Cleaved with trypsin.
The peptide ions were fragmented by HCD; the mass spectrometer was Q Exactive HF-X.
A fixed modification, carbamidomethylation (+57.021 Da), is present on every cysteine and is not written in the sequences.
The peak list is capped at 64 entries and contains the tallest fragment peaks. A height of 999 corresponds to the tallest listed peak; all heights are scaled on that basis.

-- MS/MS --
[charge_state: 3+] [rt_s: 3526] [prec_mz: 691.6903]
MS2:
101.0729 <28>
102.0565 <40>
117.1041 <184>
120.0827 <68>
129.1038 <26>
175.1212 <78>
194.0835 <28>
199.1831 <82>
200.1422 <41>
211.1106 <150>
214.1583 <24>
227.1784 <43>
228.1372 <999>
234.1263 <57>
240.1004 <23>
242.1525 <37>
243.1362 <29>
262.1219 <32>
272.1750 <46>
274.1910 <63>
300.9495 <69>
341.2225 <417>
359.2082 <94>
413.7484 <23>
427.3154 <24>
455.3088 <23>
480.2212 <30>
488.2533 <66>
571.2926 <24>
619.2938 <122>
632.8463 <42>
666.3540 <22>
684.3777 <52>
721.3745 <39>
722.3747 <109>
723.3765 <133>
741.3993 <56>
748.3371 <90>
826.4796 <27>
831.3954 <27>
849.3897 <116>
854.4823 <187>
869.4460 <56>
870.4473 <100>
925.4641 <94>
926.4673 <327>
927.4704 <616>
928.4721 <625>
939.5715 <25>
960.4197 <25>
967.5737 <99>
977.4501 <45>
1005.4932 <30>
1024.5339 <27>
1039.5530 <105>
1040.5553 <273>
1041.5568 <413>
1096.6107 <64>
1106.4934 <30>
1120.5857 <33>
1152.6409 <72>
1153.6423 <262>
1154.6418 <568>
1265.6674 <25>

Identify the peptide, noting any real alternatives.
1) DADRIIGLLEQTEMESPR (prob. 99%)

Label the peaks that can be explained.
175.12 is y1 | 272.18 is y2 | 359.21 is y3 | 488.25 is y4 | 619.29 is y5 | 748.34 is y6 | 849.39 is y7 | 977.45 is y8 | 1106.49 is y9 | 571.29 is b5 | 684.38 is b6 | 741.40 is b7 | 854.48 is b8 | 967.57 is b9 | 1096.61 is b10 | 960.42 is y8-NH3 | 480.22 is y8-H2O 2+ | 939.57 is a9 | 101.07 is imm. Q | 102.06 is imm. E

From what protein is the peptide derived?
Septum site-determining protein MinD (minD, A0AAW9JUJ1, Carnobacterium maltaromaticum), residues 152 to 169.

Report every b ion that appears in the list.
b5, b6, b7, b8, b9 and b10.